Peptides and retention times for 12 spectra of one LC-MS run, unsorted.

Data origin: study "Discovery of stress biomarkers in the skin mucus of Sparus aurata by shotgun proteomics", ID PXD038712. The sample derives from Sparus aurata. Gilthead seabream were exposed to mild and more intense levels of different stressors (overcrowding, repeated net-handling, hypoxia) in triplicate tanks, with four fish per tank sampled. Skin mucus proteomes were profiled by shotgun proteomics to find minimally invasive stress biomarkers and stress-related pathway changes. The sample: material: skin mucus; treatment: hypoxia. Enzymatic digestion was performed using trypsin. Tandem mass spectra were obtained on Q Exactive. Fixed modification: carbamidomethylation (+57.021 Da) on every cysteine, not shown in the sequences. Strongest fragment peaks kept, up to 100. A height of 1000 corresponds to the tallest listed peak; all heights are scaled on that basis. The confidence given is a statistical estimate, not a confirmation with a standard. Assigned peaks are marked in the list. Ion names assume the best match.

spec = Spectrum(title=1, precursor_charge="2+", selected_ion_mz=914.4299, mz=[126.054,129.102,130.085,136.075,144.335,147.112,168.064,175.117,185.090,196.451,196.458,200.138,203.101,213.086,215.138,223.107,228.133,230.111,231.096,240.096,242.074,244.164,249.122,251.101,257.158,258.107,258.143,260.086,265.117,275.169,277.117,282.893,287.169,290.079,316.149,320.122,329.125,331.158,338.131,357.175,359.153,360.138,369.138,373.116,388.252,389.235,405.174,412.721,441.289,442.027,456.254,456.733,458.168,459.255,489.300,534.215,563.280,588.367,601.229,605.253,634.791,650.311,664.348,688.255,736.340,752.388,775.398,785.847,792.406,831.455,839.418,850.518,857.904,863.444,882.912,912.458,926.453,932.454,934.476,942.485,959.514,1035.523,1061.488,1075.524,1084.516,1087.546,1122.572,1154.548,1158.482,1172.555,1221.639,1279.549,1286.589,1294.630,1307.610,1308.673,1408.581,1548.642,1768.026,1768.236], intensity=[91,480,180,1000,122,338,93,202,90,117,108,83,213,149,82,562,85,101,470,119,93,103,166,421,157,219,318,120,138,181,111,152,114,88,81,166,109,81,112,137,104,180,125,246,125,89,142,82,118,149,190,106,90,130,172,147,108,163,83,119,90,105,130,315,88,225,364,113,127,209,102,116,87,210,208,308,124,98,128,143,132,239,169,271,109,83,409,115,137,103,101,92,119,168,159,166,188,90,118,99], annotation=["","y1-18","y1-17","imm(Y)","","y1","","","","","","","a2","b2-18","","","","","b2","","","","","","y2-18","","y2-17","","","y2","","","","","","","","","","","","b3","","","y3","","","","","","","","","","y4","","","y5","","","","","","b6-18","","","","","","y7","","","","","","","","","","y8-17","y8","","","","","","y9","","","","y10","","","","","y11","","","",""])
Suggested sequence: TEECSVYQNEVTIQK [probable, 90%]
Retention time: 55.9 min

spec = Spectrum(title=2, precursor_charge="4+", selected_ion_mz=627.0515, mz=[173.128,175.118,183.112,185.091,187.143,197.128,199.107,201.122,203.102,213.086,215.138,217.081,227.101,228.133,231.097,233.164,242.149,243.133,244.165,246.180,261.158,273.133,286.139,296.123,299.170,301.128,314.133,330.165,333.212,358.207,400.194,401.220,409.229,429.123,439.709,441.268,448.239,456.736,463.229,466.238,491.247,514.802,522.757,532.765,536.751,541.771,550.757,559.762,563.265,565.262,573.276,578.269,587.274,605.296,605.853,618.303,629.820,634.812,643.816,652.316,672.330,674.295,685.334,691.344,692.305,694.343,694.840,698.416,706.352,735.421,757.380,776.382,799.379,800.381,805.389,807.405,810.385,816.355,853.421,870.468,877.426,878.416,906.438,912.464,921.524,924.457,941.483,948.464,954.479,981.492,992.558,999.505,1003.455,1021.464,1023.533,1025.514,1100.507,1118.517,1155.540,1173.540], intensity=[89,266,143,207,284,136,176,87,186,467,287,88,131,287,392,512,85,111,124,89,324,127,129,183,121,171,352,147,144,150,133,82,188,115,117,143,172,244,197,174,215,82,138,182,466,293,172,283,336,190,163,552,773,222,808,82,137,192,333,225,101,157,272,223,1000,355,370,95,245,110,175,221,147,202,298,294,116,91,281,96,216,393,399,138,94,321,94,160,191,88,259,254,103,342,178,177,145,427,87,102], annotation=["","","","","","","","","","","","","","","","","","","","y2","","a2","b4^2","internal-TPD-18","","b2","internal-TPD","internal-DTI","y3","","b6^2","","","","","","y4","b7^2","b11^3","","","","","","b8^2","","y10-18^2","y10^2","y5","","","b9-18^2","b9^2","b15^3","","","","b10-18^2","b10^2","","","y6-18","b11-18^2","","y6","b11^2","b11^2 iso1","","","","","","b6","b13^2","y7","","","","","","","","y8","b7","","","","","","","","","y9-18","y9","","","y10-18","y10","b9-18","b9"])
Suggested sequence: HYNRVELCTLTPDTIEDDSVK [confident, 99%]
Retention time: 94.9 min

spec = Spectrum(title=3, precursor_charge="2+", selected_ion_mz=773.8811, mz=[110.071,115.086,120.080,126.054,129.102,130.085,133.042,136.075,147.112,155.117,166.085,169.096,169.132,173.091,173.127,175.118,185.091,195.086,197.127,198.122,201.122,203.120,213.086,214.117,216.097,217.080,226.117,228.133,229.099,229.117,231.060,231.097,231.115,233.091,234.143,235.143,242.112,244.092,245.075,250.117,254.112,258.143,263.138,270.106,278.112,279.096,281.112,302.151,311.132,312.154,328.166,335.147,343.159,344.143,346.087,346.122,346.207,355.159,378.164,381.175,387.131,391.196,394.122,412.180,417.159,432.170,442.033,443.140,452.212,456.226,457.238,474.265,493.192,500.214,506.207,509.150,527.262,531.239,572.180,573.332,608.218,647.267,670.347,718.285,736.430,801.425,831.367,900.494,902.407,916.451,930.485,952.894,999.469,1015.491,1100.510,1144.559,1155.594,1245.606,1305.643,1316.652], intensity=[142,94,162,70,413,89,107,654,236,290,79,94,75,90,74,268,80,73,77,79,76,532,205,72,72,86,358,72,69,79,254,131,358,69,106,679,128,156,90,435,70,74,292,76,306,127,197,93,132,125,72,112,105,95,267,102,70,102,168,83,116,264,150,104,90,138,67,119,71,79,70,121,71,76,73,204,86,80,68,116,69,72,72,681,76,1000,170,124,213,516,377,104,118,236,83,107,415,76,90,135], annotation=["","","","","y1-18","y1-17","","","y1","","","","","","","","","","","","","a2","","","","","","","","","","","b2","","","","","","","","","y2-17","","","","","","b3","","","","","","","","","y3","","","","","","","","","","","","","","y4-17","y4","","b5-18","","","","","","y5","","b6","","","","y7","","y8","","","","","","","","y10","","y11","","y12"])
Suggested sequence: VMATDEVPMVQAQK [confident, 99%]
Probably mixed in: TSNEVIAIPDDDEK/2 at m/z 773.37, with 432.170 is b4, 506.207 is y4, 531.239 is b5, 718.285 is y6, 831.367 is y7, 902.407 is y8, 1015.491 is y9
Retention time: 66.6 min

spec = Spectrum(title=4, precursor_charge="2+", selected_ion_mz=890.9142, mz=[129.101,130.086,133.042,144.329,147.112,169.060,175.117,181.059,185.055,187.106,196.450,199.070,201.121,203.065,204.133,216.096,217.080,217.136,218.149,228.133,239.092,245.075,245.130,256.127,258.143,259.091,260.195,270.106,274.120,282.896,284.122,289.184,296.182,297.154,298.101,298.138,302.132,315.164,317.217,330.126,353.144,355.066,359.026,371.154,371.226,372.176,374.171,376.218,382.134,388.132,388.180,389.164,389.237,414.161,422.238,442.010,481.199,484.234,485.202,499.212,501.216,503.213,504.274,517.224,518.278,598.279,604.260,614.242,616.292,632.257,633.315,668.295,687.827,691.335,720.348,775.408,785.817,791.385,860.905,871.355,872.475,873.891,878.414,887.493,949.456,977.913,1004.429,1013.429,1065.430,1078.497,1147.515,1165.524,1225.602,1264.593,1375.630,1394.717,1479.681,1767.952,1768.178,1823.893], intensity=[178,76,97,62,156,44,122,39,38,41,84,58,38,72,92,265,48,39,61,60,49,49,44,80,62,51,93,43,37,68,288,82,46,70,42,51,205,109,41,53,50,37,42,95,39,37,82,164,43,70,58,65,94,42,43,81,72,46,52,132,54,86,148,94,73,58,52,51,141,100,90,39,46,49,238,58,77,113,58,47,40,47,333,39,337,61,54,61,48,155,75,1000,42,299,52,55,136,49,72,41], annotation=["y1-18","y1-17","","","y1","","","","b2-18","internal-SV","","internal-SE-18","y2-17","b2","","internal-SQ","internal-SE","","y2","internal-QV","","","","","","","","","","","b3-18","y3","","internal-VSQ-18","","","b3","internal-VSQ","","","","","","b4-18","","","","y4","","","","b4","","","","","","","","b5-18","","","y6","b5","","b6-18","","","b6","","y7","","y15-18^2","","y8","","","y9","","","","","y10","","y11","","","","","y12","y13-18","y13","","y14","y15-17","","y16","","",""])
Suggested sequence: DSVSQVSEASASEGASAAK [confident, 99%]
Retention time: 40.8 min

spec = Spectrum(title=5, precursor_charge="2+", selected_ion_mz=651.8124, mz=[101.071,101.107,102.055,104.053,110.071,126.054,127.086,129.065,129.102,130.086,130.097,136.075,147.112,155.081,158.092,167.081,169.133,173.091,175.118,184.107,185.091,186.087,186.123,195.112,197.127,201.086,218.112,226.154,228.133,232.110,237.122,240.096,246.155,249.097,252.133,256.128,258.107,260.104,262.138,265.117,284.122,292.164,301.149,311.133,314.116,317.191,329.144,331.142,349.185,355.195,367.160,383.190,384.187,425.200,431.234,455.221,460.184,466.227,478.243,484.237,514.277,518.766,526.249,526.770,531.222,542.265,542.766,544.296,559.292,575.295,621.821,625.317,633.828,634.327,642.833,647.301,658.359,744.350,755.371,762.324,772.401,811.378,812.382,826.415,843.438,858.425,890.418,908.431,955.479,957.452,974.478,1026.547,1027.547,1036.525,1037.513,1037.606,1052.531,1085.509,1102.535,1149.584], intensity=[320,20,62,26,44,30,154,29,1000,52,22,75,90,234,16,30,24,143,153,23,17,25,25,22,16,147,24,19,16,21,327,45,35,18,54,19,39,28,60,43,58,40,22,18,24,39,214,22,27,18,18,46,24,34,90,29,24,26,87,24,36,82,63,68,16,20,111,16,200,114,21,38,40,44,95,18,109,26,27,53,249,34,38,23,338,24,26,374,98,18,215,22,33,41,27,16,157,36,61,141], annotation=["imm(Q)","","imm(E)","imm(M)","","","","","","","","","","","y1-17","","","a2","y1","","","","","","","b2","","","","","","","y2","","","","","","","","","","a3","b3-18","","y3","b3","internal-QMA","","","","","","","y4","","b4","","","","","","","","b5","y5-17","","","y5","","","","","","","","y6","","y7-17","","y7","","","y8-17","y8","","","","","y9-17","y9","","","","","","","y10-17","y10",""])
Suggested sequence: AEQMANVQNAAR [confident, 99%]
Probably mixed in: GPPPPPTASEPTR/2 at m/z 652.34, with 155.081 is b2, 252.133 is b3, 349.185 is b4, 858.425 is y8, 955.479 is y9, 1052.531 is y10, 1149.584 is y11
Retention time: 24.7 min

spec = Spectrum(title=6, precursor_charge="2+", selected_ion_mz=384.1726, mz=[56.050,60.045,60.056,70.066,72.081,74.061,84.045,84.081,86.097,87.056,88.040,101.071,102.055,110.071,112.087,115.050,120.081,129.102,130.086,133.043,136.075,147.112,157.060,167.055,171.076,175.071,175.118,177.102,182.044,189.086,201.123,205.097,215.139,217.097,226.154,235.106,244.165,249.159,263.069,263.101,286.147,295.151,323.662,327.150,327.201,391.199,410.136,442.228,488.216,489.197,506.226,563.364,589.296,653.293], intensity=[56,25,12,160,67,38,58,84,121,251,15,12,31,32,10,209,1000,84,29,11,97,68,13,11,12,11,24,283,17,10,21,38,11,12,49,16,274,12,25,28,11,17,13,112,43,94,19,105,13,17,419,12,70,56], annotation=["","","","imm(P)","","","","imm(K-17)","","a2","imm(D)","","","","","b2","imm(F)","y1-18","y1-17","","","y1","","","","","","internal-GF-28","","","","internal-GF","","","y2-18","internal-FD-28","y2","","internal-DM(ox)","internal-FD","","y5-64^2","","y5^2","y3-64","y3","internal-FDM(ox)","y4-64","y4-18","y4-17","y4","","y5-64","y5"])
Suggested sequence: GGFDM(ox)PK [confident, 99%]
Retention time: 21.5 min

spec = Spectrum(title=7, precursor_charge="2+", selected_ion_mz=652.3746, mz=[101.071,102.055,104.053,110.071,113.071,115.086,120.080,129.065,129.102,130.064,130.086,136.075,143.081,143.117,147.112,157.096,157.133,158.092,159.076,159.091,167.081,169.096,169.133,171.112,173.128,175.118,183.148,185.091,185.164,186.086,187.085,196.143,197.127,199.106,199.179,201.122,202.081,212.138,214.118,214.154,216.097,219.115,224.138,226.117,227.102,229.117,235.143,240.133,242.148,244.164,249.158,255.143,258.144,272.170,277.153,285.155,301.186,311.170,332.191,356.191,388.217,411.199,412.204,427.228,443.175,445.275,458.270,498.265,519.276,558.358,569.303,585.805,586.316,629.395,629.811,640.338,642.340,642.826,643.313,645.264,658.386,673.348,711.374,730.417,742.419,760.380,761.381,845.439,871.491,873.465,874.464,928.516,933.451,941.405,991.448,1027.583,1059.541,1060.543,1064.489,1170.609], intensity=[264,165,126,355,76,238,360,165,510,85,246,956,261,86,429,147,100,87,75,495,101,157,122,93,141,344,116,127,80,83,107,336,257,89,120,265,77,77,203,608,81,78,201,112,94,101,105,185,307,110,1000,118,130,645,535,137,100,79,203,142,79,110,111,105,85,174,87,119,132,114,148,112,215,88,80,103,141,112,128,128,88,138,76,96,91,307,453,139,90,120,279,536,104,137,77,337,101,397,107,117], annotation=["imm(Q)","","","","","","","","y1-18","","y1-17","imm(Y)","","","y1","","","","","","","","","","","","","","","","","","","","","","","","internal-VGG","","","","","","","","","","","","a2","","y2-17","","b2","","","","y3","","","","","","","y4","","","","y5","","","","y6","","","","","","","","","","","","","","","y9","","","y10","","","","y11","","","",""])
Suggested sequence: LYVGGNAALIGQK [confident, 99%]
Retention time: 69.5 min

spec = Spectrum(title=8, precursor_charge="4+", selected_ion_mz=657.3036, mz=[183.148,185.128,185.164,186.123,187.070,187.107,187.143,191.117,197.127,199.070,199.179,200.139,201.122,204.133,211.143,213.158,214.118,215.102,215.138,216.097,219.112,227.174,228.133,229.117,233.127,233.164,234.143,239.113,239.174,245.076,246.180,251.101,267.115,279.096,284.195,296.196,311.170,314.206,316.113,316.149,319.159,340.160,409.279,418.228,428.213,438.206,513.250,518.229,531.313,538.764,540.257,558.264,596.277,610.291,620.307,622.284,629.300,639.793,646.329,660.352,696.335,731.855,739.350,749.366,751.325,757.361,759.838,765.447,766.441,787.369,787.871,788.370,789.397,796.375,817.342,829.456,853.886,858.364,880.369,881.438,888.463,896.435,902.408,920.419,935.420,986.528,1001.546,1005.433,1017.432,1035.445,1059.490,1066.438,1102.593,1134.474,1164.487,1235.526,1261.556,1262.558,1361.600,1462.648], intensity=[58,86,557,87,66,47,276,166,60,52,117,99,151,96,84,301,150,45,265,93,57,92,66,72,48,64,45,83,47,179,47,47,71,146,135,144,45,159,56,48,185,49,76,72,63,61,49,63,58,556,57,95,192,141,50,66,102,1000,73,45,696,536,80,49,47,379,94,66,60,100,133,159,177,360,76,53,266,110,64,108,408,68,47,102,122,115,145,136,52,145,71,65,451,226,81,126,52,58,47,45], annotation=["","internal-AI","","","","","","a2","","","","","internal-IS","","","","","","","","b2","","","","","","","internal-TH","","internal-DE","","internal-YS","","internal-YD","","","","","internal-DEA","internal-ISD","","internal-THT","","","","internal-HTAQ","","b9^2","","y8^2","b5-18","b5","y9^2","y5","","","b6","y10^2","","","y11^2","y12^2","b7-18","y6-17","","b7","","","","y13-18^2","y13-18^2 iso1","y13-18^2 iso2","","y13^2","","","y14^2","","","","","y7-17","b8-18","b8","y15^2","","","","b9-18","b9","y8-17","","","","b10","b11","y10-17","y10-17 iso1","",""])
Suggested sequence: AFTHTAQYDEAISDYFRGQYSR [confident, 99%]
Probably mixed in: VALLITNIEFTDESHNR/3 at m/z 658.01, with 284.195 is b3, 513.250 is y4, 858.364 is y7, 1005.433 is y8, 1134.474 is y9, 1361.600 is y11, 1462.648 is y12
Retention time: 115.4 min

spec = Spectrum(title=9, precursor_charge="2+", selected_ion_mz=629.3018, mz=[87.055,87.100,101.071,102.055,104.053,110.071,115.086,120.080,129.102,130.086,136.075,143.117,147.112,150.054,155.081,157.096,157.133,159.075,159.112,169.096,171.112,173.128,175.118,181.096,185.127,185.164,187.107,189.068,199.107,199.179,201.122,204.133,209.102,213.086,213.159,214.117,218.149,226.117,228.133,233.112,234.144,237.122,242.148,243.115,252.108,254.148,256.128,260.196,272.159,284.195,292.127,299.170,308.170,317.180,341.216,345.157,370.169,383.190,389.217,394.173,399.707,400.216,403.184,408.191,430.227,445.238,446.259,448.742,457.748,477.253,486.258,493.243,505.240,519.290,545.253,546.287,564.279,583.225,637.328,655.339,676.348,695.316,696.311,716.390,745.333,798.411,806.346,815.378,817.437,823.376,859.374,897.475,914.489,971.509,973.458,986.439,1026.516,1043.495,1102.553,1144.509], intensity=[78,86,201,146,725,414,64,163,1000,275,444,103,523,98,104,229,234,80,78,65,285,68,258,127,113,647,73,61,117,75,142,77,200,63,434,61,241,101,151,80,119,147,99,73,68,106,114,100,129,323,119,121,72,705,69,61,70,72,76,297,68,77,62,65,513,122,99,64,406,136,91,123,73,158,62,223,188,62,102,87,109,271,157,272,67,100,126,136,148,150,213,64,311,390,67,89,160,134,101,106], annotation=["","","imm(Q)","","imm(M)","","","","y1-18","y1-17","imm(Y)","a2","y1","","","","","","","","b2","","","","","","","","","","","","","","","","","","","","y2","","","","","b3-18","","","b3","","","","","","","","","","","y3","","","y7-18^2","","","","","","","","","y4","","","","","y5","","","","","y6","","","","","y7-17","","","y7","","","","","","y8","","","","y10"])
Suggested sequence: IGTYQMAVCSK [confident, 99%]
Probably mixed in: VIAINAEDPDAK/2 at m/z 628.33, with 213.159 is b2, 218.149 is y2, 284.195 is b3, 430.227 is y4, 545.253 is y5, 745.333 is y7, 859.374 is y8, 1043.495 is y10
Retention time: 47.2 min

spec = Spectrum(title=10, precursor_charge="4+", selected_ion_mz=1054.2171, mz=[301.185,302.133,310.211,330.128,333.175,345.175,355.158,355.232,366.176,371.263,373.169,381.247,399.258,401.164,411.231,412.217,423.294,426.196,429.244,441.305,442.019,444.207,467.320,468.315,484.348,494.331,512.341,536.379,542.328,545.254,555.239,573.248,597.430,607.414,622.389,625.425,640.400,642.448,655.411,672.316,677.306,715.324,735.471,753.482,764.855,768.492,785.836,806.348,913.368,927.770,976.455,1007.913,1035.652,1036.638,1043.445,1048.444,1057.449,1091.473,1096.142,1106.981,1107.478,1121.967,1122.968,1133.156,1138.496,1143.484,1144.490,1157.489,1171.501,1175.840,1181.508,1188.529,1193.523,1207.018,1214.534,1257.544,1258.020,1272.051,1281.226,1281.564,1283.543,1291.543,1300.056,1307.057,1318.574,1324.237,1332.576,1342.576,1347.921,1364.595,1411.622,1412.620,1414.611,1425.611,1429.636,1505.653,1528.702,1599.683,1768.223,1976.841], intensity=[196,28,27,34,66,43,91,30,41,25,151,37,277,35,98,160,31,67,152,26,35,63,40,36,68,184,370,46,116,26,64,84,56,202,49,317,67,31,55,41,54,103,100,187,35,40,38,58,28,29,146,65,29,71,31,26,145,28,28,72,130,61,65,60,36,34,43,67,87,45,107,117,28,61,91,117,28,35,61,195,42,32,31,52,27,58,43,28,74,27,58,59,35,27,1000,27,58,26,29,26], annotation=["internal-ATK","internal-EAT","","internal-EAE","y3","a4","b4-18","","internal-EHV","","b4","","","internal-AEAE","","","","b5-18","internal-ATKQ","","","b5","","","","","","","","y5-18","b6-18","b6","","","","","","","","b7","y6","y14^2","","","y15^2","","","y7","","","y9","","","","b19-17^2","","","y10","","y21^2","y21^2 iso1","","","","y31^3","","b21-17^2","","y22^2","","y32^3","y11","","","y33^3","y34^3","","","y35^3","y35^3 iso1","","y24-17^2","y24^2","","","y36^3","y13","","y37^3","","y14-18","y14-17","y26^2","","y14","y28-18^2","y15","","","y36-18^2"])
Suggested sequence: TAAEAEVEQQEEATKQEETMADEHVPGSPDGIENTEGEK [confident, 99%]
Retention time: 84.7 min

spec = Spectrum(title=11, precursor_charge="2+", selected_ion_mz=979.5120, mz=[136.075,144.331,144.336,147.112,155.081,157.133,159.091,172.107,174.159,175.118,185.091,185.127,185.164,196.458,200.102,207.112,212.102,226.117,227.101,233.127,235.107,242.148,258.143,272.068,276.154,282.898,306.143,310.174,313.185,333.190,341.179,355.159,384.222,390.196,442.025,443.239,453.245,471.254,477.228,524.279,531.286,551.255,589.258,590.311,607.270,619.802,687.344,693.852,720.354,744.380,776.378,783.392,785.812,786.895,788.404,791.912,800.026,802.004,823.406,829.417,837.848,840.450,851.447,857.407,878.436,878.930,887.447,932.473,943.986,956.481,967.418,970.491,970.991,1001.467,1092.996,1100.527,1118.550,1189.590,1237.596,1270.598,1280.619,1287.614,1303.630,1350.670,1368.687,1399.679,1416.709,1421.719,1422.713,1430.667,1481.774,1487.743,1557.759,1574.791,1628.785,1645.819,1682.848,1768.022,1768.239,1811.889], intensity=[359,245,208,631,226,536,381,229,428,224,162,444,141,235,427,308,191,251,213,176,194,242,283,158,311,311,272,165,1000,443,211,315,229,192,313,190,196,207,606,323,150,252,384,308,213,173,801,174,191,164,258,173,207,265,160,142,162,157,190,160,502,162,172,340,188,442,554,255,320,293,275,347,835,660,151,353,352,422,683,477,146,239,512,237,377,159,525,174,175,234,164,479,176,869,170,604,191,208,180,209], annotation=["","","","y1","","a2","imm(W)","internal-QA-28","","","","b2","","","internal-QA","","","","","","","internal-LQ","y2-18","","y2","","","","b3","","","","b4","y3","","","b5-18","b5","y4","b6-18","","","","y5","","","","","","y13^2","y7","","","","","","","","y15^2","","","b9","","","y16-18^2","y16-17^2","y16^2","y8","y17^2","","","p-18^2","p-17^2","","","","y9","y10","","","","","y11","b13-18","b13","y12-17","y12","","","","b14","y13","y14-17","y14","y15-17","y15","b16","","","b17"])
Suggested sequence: ALQASALNAWRGELSNEK [confident, 99%]
Retention time: 93.4 min

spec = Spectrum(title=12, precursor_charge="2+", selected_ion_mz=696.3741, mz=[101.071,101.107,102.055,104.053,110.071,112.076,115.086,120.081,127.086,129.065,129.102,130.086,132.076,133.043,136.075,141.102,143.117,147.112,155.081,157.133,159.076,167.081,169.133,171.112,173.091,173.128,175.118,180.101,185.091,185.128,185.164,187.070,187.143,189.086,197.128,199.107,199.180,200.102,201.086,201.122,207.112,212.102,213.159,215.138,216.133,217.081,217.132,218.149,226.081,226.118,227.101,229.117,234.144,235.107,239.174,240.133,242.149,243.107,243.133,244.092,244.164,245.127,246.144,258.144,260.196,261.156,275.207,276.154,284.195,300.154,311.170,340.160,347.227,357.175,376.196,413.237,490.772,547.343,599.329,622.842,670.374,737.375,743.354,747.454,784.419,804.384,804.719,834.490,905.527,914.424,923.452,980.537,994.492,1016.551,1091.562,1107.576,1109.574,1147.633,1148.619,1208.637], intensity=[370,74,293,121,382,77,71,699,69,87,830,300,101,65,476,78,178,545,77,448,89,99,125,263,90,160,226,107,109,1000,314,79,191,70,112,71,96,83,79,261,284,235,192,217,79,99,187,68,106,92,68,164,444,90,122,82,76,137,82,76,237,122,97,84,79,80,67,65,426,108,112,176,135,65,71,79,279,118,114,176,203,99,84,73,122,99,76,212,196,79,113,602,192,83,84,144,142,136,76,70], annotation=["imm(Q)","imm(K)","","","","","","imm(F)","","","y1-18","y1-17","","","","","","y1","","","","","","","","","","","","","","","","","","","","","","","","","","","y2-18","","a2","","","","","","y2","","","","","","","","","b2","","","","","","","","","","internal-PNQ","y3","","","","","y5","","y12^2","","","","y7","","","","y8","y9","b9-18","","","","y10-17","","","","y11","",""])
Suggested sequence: FPNQASSISIISK [probable, 90%]
Retention time: 80.0 min